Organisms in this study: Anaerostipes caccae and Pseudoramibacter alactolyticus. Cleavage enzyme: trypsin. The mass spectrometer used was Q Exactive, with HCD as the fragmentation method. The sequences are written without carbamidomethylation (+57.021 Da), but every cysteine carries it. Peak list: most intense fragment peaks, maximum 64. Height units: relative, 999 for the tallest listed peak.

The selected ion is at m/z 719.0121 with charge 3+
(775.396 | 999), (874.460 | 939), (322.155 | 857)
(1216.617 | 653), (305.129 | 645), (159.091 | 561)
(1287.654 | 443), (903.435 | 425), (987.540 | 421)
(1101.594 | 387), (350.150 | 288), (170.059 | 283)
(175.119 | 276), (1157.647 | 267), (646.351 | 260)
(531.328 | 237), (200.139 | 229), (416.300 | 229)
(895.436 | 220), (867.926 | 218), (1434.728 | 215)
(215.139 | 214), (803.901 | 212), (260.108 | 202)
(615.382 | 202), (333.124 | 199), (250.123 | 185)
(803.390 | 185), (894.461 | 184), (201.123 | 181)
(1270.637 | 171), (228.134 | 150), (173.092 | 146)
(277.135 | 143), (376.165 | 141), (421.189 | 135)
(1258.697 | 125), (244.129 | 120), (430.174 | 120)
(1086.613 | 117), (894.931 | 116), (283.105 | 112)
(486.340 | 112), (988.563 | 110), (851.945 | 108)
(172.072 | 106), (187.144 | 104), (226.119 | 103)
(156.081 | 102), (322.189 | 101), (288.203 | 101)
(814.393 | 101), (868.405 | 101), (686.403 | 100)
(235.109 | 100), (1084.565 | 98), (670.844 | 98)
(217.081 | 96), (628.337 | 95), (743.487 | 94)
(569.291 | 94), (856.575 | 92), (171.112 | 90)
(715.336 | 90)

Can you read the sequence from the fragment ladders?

The precursor has m/z 719.0121 and charge 3+, which gives a neutral mass of 2154.014 Da.

Series: y; read from: C-terminus; start: water plus a proton (19.018):
y1 175.119: +156.101 = R
y2 288.203: +113.084 = L/I
y3 416.300: +128.097 = K
y4 531.328: +115.028 = D
y5 646.351: +115.023 = D
y6 775.396: +129.045 = E
y7 874.460: +99.064 = V
y8 987.540: +113.080 = L/I
y9 1101.594: +114.054 = N
y10 1216.617: +115.023 = D
y11 1287.654: +71.037 = A
y12 1434.728: +147.074 = F
Whole peptide (MH+) minus the last y ion: 720.29 = a gap, not read here

b ions read from the N-terminal end; the starting point is a proton (1.007):
b2 350.150: +349.143 = a gap, perhaps W + Y
b3 421.189: +71.039 = A

Between the cleavages of b 421.189 and y 1434.728, by the precursor mass: 300.11 = a gap, perhaps H + Y, or N + W

So far the sequence reads [349.143 Da]A[300.11 Da]FADNLVEDDKLR, with masses in place of the unread parts. I and L are not distinguished.

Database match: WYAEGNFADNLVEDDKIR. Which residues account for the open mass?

Gap 349.143 -> WY (349.143)
Gap 300.11 -> EGN (300.107)
Its calculated mass is 2154.002 Da, and the precursor gives 2154.014.

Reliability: 99%
Assigned peaks:
159.09	imm W
172.07	internal GN
175.12	y1
200.14	y3-NH3^2
228.13	internal NL
235.11	internal YA
244.13	internal DK
288.20	y2
322.16	a2
350.15	b2
416.30	y3
421.19	b3
531.33	y4
628.34	y5-H2O
646.35	y5
775.40	y6
803.39	y14^2
867.93	y15^2
874.46	y7
894.93	y16-NH3^2
895.44	y16-NH3^2 iso1
903.44	y16^2
987.54	y8
1084.57	y9-NH3
1101.59	y9
1216.62	y10
1270.64	y11-NH3
1287.65	y11
1434.73	y12